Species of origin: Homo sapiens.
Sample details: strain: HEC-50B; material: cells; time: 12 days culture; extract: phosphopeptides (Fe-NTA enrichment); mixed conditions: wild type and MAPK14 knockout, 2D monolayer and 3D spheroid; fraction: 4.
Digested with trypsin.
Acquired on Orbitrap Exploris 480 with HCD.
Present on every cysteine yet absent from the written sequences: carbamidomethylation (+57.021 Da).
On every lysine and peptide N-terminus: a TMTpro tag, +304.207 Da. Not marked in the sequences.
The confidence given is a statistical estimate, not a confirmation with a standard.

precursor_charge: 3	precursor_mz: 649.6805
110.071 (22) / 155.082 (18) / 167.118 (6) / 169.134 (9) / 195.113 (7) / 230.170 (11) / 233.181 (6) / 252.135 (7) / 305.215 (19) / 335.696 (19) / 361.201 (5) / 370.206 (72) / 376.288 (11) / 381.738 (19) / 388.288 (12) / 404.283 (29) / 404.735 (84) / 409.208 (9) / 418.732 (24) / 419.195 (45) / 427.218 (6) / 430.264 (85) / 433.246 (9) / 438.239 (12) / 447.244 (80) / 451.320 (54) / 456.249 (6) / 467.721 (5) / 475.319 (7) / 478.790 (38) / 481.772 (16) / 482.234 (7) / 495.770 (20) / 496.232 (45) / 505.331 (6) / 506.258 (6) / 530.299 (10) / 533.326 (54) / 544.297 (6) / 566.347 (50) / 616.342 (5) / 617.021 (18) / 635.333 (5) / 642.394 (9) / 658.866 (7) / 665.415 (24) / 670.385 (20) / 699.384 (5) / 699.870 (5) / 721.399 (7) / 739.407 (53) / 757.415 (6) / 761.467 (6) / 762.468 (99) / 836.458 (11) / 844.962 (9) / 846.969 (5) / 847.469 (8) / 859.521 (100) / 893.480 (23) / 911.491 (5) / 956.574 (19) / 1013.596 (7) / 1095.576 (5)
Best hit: VEHS(ph)PGPPPVDK, near certain, 99%
Modifications: phosphorylation on S4
Precursor error: +1.9 ppm
Matched intensity: 81%
Cleavages seen: 11 of 11
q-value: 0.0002
Protein: YY1-associated protein 1 (YY1AP1, Q9H869)
Residues: 721-732
Precursor neutral mass: 1946.020 Da
Residues whose order the peaks leave open: none
Interpreted peaks: 110.071 H immonium, 155.082 PG internal, 167.118 PP-CO internal, 195.113 PP internal, 252.135 PGP internal, 305.215 whole tag, 335.696 b3^2, 370.206 b4-H3PO4^2, 376.288 a1, 381.738 y4^2, 404.283 b1, 409.208 PPVD internal, 418.732 b5-H3PO4^2, 419.195 b4^2, 430.264 y5^2, 447.244 b6-H3PO4^2, 451.320 y1, 467.721 b5^2, 478.790 y6^2, 495.770 b7-H3PO4^2, 496.232 b6^2, 505.331 a2, 506.258 PPPVD internal, 533.326 b2, 544.297 b8-H3PO4^2, 566.347 y2, 617.021 parent-H3PO4^3, 642.394 a3, 658.866 y10-H3PO4^2, 665.415 y3, 670.385 b3, 699.870 b11-H3PO4^2, 739.407 b4-H3PO4, 762.468 y4, 836.458 b5-H3PO4, 859.521 y5, 893.480 b6-H3PO4, 956.574 y6, 1013.596 y7